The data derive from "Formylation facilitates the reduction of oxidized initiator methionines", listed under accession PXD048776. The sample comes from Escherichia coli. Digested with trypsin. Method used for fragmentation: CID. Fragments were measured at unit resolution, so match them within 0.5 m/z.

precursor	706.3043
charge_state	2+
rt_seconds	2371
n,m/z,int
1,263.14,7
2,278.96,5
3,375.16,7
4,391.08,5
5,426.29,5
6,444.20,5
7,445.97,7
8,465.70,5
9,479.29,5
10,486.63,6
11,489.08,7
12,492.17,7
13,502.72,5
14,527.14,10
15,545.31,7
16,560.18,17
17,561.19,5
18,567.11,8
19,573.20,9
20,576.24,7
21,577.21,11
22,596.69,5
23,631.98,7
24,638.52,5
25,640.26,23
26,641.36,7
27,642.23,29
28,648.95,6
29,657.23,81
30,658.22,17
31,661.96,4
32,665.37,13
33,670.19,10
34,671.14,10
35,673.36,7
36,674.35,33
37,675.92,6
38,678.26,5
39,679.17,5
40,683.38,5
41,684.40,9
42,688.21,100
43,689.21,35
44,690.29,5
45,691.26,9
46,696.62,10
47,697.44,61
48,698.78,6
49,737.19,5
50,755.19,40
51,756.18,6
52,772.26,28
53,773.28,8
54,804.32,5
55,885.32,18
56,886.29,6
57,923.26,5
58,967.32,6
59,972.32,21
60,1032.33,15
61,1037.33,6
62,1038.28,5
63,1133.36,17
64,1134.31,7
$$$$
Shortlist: {"M(+15.99)MTM(+15.99)LDPANAER": "likely, 70%", "MM(+15.99)TM(+15.99)LDPANAER": "unlikely, 30%"}
The doubt is over which residue is modified.
Source protein: UPF0304 protein YfbU (yfbU, Q8XCV1) | Protein positions: 17-28 | Taxon: Escherichia coli
Peaks accounted for under the best match: 657.23 [y(6)+], 697.44 [precursor-H2O++], 755.19 [b(6)+], 772.26 [y(7)+], 640.26 [y(6)-NH3+ or b(5)+], 885.32 [y(8)+], 560.18 [y(5)+], 658.22 [y(6)+ iso1], 1133.36 [y(10)+], 1032.33 [y(9)+], 527.14 [b(4)+], 567.11 [y(10)++], 773.28 [y(7)+ iso1], 489.08 [y(4)+], 1134.31 [y(10)+ iso1], 375.16 [y(3)+], 756.18 [b(6)+ iso1], 1037.33 [b(9)+], 886.29 [y(8)+ iso1], 923.26 [b(8)+], 561.19 [y(5)+ iso1], 737.19 [b(6)-H2O+], 278.96 [b(2)+], 1038.28 [b(9)+ iso1]